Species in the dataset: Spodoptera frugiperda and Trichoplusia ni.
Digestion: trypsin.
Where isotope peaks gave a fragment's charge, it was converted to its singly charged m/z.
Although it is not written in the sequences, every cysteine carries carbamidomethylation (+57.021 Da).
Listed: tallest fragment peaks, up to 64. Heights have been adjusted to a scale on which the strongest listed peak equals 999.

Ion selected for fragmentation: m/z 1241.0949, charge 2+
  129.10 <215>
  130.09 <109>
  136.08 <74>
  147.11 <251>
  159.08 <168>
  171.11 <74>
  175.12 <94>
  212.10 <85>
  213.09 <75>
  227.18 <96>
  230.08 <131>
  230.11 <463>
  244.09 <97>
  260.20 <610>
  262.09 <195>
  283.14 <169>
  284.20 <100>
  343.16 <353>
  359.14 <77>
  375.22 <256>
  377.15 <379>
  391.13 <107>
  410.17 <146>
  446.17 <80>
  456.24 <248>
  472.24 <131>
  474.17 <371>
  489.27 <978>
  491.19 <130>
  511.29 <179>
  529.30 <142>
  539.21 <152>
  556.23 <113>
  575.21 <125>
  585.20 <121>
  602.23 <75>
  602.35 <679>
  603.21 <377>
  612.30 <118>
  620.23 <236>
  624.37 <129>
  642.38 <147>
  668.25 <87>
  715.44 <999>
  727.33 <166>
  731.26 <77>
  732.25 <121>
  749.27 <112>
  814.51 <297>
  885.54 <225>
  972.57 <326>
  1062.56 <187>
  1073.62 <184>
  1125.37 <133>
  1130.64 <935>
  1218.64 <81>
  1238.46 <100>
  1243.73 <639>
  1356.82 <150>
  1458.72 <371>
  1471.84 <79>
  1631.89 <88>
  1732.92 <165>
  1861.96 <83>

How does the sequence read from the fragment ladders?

The 2+ precursor at m/z 1241.0949 corresponds to a neutral mass of 2480.175 Da.

Starting from water plus a proton (19.018), the y series reads from the C-terminus:
y1 147.11: +128.09 = K
y2 260.20: +113.09 = L/I
y3 375.22: +115.02 = D
y4 489.27: +114.05 = N
y5 602.35: +113.08 = L/I
y6 715.44: +113.09 = L/I
y7 814.51: +99.07 = V
y8 885.54: +71.03 = A
y9 972.57: +87.03 = S
y10 1073.62: +101.05 = T
y11 1130.64: +57.02 = G
y12 1243.73: +113.09 = L/I
y13 1356.82: +113.09 = L/I
y14 1471.84: +115.02 = D
y15 1631.89: +160.05 = C(+57.02)
y17 1861.96: +230.07 = a mass that would fit D + D
Last y -> MH+ (whole peptide): 619.22 = a gap, not read here

For the b series, read from the N-terminus and start from a proton (1.007):
b2 159.08: +158.07 = a gap (could be A + S, or G + T, in either order)
b3 230.11: +71.03 = A
b4 377.15: +147.04 = M(+15.99)
b5 491.19: +114.04 = N
b6 620.23: +129.04 = E
b7 749.27: +129.04 = E
b? 1125.37: +376.10 = a gap, not read here
b? 1238.46: +113.09 = L/I

The complement of y 1631.89 lies 101.03 from b 749.27: T

Combined: <gap 158.07>AM[+15.9949]NEETCDLLGTSAVLLNDLK. These steps give only the mass of each gap. L = Leu or Ile.

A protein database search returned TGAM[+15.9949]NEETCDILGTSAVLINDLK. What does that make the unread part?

TG weighs 158.069, for the gap of 158.07.
The peptide's calculated mass is 2480.177 Da.

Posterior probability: 99%
Peaks accounted for: [(129.10, "y1-H2O"), (130.09, "y1-NH3"), (147.11, "y1"), (159.08, "b2"), (171.11, "int. LG"), (212.10, "b3-H2O"), (227.18, "int. IL"), (230.08, "int. ND"), (230.11, "b3"), (244.09, "int. NE"), (260.20, "y2"), (262.09, "int. M[+15.9949]N"), (284.20, "int. ILG"), (343.16, "int. IND"), (359.14, "b4-H2O"), (375.22, "y3"), (377.15, "b4"), (391.13, "int. M[+15.9949]NE"), (456.24, "int. LIND"), (472.24, "y4-NH3"), (474.17, "b5-NH3"), (489.27, "y4"), (491.19, "b5"), (556.23, "b6-CH4SO"), (602.23, "b6-H2O"), (602.35, "y5"), (603.21, "b6-NH3"), (620.23, "b6"), (715.44, "y6"), (731.26, "b7-H2O"), (732.25, "b7-NH3"), (749.27, "b7"), (814.51, "y7"), (885.54, "y8"), (972.57, "y9"), (1073.62, "y10"), (1125.37, "b10"), (1130.64, "y11"), (1238.46, "b11"), (1243.73, "y12"), (1356.82, "y13"), (1471.84, "y14"), (1631.89, "y15"), (1732.92, "y16"), (1861.96, "y17")]